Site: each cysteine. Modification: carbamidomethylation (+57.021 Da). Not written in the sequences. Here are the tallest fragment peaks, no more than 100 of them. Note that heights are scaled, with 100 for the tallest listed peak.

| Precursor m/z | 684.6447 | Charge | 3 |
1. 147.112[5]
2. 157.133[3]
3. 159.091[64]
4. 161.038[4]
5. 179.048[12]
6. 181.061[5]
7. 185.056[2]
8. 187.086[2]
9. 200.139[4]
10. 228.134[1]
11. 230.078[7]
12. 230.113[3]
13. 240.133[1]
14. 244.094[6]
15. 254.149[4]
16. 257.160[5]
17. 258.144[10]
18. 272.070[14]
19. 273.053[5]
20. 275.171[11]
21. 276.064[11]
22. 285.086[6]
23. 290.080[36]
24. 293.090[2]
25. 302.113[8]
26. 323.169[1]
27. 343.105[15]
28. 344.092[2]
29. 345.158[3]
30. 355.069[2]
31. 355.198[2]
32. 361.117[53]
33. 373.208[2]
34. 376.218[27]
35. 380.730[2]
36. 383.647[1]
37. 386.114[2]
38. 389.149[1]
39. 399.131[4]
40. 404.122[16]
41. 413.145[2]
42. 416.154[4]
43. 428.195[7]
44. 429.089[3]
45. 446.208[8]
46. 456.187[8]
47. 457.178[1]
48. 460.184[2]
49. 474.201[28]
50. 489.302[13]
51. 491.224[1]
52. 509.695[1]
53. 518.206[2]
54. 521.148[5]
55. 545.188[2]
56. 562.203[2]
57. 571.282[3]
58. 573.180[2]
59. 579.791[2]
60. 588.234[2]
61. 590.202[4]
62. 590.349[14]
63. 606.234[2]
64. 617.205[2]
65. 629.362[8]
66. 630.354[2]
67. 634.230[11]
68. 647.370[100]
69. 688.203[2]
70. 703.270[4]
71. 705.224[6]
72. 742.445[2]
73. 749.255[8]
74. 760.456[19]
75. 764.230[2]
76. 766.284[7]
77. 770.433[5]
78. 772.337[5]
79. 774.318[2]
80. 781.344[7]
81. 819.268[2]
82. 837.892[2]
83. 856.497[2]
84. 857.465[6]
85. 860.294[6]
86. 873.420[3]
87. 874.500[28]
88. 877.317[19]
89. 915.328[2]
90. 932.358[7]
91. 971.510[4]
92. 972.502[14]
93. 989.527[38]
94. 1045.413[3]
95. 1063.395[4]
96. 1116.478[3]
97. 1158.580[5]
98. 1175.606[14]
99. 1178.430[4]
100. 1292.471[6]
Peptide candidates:
1. CQ[Deamidated]AICDQWDNLGTLTQK: almost certain, 99%
Elemental formula: C85H134N24O31S2
Cleavages seen: 15 of 16
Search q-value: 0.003
Measured neutral mass: 2050.912 Da
Annotation:
ion	m/z
y6	647.37
W immonium	159.09
b3	361.12
y9	989.53
b2	290.08
b4	474.20
y8	874.50
y3	376.22
y7	760.46
b7	877.32
int. CDQ	404.12
b3-H2O	343.11
y10	1175.61
b2-H2O	272.07
y5	590.35
y9-NH3	972.50
y4	489.30
b5	634.23
int. CD	276.06
y2	275.17
y2-NH3	258.14
y6-H2O	629.36
a4	446.21
b6	749.26
b4-H2O	456.19
int. WD	302.11
y13-NH3^2+	781.34
int. DN	230.08
int. DQ	244.09
b7-NH3	860.29
y8-NH3	857.47
b10	1292.47
y1	147.11
y2-H2O	257.16
b2-NH3	273.05
y10-NH3	1158.58
int. NL-CO	200.14
int. WDN	416.15
b9	1178.43
int. CDQW	590.20
y9-H2O	971.51
b8	1063.40
int. TQ	230.11
int. AIC	345.16
b3-NH3	344.09
int. GTLT	373.21
y7^2+	380.73
b5-NH3	617.21
int. AICD	460.18
y7-H2O	742.45
y10-NH3^2+	579.79
y14-NH3^2+	837.89
a5	606.23
int. NL	228.13
int. ICD	389.15
b4-NH3	457.18

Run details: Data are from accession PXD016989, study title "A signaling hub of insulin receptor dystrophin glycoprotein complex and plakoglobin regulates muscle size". The sample was obtained from Mus musculus. Sample conditions: extract: anion exchange (Resource Q) protein complex fraction, SDS-PAGE lane in-gel digest. Protein digestion was performed with trypsin. The spectra come from Q Exactive, and fragmentation was by HCD.